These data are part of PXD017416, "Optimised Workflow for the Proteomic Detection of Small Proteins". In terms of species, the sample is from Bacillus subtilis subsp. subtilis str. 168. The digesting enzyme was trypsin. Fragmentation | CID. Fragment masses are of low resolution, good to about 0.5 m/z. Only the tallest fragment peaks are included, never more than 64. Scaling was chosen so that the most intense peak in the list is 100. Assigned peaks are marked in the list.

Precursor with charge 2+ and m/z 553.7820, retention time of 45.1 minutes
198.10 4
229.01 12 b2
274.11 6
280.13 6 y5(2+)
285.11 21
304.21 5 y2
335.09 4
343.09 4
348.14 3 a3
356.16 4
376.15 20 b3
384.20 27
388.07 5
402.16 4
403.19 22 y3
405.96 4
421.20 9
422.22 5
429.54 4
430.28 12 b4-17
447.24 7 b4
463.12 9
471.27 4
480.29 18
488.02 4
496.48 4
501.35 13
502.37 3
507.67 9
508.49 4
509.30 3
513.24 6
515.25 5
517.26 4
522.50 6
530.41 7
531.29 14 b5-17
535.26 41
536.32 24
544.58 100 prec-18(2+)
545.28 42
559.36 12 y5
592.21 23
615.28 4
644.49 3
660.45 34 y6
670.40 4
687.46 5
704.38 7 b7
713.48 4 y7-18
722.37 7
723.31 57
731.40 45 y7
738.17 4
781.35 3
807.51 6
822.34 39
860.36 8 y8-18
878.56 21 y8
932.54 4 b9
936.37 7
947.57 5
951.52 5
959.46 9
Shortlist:
  (+57.02)-GNFATGVVER, probability 0.50
Neutral mass: 1105.549 Da